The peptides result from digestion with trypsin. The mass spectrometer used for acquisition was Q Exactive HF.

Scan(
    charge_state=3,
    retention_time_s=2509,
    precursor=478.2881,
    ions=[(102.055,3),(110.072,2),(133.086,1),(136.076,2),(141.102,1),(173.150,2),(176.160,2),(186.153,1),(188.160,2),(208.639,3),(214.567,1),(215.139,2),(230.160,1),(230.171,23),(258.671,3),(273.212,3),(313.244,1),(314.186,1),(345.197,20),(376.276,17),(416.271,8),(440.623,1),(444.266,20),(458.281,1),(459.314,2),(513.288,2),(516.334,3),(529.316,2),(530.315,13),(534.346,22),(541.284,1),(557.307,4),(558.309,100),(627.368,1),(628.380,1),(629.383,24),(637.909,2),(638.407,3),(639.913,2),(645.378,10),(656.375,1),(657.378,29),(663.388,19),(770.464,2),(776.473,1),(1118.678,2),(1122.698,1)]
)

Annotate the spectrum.
ion	m/z
y(1)+	376.276
y(3)+	534.346
y(4)+	663.388
y(5)+	776.473
b(1)+	345.197
b(2)+	444.266
b(3)+	558.309
b(4)+	657.378
b(5)+	770.464
y(2)-H2O+	459.314
y(2)-H2O++	230.160
y(3)-H2O+	516.334
y(3)-H2O++	258.671
y(4)-H2O+	645.378
b(3)-NH3+	541.284
a(2)+	416.271
a(3)+	530.315
a(4)+	629.383
imm. E	102.055
whole tag	230.171

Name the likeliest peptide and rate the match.
1. [TMT6plex]-DVNVIEGTK[TMT6plex] (confidence 99%)